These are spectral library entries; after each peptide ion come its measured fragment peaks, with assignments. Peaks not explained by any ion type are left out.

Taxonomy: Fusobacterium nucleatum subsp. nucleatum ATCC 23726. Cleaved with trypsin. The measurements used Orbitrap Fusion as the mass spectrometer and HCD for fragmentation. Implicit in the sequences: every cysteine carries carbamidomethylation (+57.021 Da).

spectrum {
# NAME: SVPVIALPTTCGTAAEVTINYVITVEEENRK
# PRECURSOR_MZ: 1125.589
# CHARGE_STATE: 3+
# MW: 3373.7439
m/z (Th)	Relative	Ion
159.11	15	a2
187.11	9	b2
266.15	9	b3-H2O
282.15	7	internal PTT-H2O
282.18	8	internal ALP
284.16	16	b3
300.16	6	internal PTT
310.21	69	internal PVI
365.22	17	b4-H2O
381.25	100	internal PVIA
383.23	10	b4
417.26	13	y3
478.30	19	b5-H2O
494.34	26	internal PVIAL
546.30	11	y4
549.34	28	b6-H2O
567.35	9	b6
675.34	17	y5
804.39	33	y6
903.46	15	y7
1004.50	50	y8
1117.59	45	y9
1216.66	29	y10
1339.66	8	y24-NH3²⁺
1348.17	19	y24²⁺
1379.72	18	y11
1476.74	6	y12-NH3
1493.76	34	y12
1606.85	10	y13
1707.90	25	y14
1806.96	11	y15
}
Match confidence: high

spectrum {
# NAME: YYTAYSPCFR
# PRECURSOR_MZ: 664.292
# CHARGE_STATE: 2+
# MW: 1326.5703
m/z (Th)	Relative	Ion
120.08	2	imm(F)
136.08	100	imm(Y)
145.10	4	internal TA-CO
158.09	7	y1-NH3
173.09	3	internal TA
175.12	9	y1
207.11	5	internal AY-CO
230.10	3	internal PC-CO
235.11	3	internal AY
247.11	5	internal YT-H2O
251.10	2	internal YS
258.09	9	internal PC
265.12	4	internal YT
299.14	49	a2
318.15	5	internal YTA-H2O
322.19	3	y2
327.13	12	b2
336.16	3	internal YTA
405.16	3	internal PCF
410.17	11	b3-H2O
428.18	3	b3
465.19	3	y3-NH3
481.21	2	b4-H2O
562.25	17	y4-NH3
579.27	22	y4
649.28	3	y5-NH3
666.30	27	y5
829.37	36	y6
900.40	23	y7
983.44	2	y8-H2O
1001.45	41	y8
1164.52	4	y9
}
Match confidence: high

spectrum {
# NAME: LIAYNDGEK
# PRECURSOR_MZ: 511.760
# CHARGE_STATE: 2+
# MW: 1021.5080
m/z (Th)	Relative	Ion
102.06	50	imm(E)
129.10	60	y1-H2O
130.09	26	y1-NH3
136.08	100	imm(Y)
147.11	42	y1
199.18	94	a2
227.18	17	b2
258.15	11	y2-H2O
333.18	38	y3
448.20	17	y4
562.25	16	y5
725.31	16	y6
796.35	57	y7
}
Match confidence: high

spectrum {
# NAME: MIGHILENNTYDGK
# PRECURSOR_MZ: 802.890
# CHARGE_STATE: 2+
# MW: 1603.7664
m/z (Th)	Relative	Ion
136.08	26	imm(Y)
147.11	44	y1
186.12	15	y2-H2O
204.13	71	y2
217.14	53	a2
308.17	58	internal IGH
319.16	48	y3
411.22	56	a4
421.26	14	internal IGHI
439.21	79	b4
482.23	28	y4
524.30	24	a5
552.30	31	b5
575.28	100	y10-NH3²⁺
583.27	16	y5
665.38	18	b6
811.36	24	y7
940.40	32	y8
1053.49	61	y9
1166.57	28	y10
}
Match confidence: high

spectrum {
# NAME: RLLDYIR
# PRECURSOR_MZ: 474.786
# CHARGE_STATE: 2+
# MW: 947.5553
m/z (Th)	Relative	Ion
112.09	13	imm(R-NH3)
136.08	54	imm(Y)
157.11	11	y1-H2O
158.09	15	y1-NH3
175.12	87	y1
249.16	16	internal YI-CO
253.17	9	b2-NH3
271.18	10	y2-NH3
277.16	5	internal YI
288.20	6	y2
342.20	5	internal LLD
383.28	8	b3
451.27	60	y3
466.27	34	parent-NH3²⁺
481.28	32	b4-NH3
498.30	100	b4
566.29	10	y4
633.37	6	a5
644.34	13	b5-NH3
661.37	40	b5
679.38	24	y5
746.46	17	a6
774.45	7	b6
792.46	24	y6
}
Match confidence: high